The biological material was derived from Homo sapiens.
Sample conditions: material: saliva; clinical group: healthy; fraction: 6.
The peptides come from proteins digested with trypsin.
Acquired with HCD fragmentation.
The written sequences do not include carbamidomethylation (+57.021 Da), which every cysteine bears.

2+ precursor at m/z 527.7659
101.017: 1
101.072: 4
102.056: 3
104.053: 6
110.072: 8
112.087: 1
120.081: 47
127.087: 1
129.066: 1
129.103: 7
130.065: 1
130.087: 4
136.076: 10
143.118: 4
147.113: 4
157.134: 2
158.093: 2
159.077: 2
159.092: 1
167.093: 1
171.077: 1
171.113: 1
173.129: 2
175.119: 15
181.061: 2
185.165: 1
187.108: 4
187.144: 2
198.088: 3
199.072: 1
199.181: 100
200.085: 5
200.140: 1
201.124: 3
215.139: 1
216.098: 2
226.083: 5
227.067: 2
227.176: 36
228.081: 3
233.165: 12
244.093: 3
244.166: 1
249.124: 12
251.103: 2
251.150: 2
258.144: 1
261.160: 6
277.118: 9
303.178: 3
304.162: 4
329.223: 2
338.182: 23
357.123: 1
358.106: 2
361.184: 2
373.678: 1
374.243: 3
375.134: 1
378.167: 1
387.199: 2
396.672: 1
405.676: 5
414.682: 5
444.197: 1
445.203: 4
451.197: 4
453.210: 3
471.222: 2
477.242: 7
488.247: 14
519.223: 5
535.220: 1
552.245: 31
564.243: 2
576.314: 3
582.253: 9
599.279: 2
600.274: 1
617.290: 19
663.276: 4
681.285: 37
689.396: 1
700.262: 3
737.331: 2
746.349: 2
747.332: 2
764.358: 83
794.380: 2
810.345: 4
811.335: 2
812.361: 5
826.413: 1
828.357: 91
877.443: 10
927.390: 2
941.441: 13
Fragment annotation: 175.12 -> y1, 304.16 -> y2, 451.20 -> y3, 552.25 -> y4, 681.29 -> y5, 828.36 -> y6, 414.68 -> y6^2, 941.44 -> y7, 471.22 -> y7^2, 227.18 -> b2, 374.24 -> b3, 158.09 -> y1-NH3, 387.20 -> y3-CH4SO, 488.25 -> y4-CH4SO, 535.22 -> y4-NH3, 617.29 -> y5-CH4SO, 663.28 -> y5-H2O, 764.36 -> y6-CH4SO, 810.35 -> y6-H2O, 811.34 -> y6-NH3, 405.68 -> y6-H2O^2, 877.44 -> y7-CH4SO, 199.18 -> a2, 233.17 -> int. LF-CO, 249.12 -> int. FE-CO, 261.16 -> int. LF, 277.12 -> int. FE, 378.17 -> int. FET, 102.06 -> E immonium, 104.05 -> M immonium, 112.09 -> R-NH3 immonium, 120.08 -> F immonium
Possible peptides:
- LLFETM(ox)ER (0.99)
Elemental formula: C46H75N11O15S; Precursor mass error: +0.7 ppm; Explained intensity: 75%; Protein's organism: Homo sapiens; Order taken from the database: none